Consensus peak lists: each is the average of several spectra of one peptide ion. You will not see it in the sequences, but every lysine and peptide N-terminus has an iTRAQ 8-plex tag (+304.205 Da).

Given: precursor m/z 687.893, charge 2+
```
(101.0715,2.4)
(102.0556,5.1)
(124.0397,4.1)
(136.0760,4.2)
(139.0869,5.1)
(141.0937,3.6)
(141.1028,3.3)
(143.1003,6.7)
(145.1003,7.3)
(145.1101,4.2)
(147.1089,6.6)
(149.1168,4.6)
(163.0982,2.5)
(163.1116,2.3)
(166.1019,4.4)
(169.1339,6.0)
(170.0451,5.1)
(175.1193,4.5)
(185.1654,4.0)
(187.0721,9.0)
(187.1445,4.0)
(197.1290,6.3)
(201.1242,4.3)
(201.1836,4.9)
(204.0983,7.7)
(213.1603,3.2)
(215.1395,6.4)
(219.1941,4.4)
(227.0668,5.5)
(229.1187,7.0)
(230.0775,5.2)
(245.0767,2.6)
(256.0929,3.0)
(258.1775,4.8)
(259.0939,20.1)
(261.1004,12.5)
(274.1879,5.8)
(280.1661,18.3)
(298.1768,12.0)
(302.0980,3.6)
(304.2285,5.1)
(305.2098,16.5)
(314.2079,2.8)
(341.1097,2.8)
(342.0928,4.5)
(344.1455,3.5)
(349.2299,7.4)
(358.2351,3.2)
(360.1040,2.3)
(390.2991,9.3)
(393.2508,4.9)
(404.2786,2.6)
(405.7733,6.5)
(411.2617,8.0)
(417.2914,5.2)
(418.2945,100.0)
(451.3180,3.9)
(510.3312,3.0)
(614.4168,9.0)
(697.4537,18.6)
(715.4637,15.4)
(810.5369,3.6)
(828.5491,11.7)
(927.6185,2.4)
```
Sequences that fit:
1) IPVTLVEDNA (secure, 99%)
Molecular formula: C54[13C]7H103N14[15N]O20
Calculated monoisotopic mass: 1373.7709 Da
Backbone bonds with an ion: 6 of 9
Peaks accounted for:
```
(101.0715,2.4) = n/a
(102.0556,5.1) = immonium E
(124.0397,4.1) = n/a
(136.0760,4.2) = n/a
(139.0869,5.1) = n/a
(141.0937,3.6) = n/a
(141.1028,3.3) = n/a
(143.1003,6.7) = n/a
(145.1003,7.3) = n/a
(145.1101,4.2) = n/a
(147.1089,6.6) = n/a
(149.1168,4.6) = n/a
(163.0982,2.5) = n/a
(163.1116,2.3) = n/a
(166.1019,4.4) = n/a
(169.1339,6.0) = n/a
(170.0451,5.1) = n/a
(175.1193,4.5) = n/a
(185.1654,4.0) = n/a
(187.0721,9.0) = y2-NH3+
(187.1445,4.0) = n/a
(197.1290,6.3) = n/a
(201.1242,4.3) = n/a
(201.1836,4.9) = n/a
(204.0983,7.7) = y2+
(213.1603,3.2) = n/a
(215.1395,6.4) = n/a
(219.1941,4.4) = n/a
(227.0668,5.5) = n/a
(229.1187,7.0) = n/a
(230.0775,5.2) = n/a
(245.0767,2.6) = n/a
(256.0929,3.0) = n/a
(258.1775,4.8) = n/a
(259.0939,20.1) = n/a
(261.1004,12.5) = n/a
(274.1879,5.8) = n/a
(280.1661,18.3) = int(PVT-H2O)
(298.1768,12.0) = int(PVT)
(302.0980,3.6) = y3-NH3+
(304.2285,5.1) = n/a
(305.2098,16.5) = whole tag
(314.2079,2.8) = int(VTL)
(341.1097,2.8) = n/a
(342.0928,4.5) = n/a
(344.1455,3.5) = int(VED)
(349.2299,7.4) = n/a
(358.2351,3.2) = n/a
(360.1040,2.3) = n/a
(390.2991,9.3) = a1+
(393.2508,4.9) = n/a
(404.2786,2.6) = n/a
(405.7733,6.5) = n/a
(411.2617,8.0) = int(PVTL)
(417.2914,5.2) = n/a
(418.2945,100.0) = b1+
(451.3180,3.9) = n/a
(510.3312,3.0) = int(PVTLV)
(614.4168,9.0) = b3+
(697.4537,18.6) = b4-H2O+
(715.4637,15.4) = b4+
(810.5369,3.6) = b5-H2O+
(828.5491,11.7) = b5+
(927.6185,2.4) = b6+
```

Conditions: Sampled organism(s): Escherichia coli. How were the ions fragmented? By HCD.